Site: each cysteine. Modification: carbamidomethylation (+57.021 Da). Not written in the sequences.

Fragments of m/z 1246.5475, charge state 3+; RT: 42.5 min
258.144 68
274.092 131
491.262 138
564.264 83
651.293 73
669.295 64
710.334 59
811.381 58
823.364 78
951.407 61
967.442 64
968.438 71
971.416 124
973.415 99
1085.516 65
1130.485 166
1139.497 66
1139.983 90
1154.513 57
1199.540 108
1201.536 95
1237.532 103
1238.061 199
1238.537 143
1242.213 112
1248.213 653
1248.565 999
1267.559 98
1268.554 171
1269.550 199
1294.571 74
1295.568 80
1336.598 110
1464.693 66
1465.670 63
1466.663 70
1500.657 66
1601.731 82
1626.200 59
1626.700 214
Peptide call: [Delta:H(2)C(2)]-DVLHCTNTWNPVCATDDITYHNICTFCQQK (35%) or something else (65%)
Precursor neutral mass: 3736.621 Da
Annotation: 258.144 -> y2-NH3, 491.262 -> b4, 651.293 -> b5, 710.334 -> y5, 811.381 -> y6, 967.442 -> b8, 968.438 -> b8 13C, 971.416 -> y7, 1199.540 -> y29+++, 1267.559 -> b10

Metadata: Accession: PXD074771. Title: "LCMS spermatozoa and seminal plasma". The sample was taken from Equus caballus. Ejaculates separated into seminal plasma and sperm pellet; proteins digested and analysed by Vanquish nanoLC with Orbitrap Exploris 240 in DDA mode; Sequest HT search against horse UniProt proteome, 1% FDR. Digestion: trypsin. Precursor fragmentation: HCD.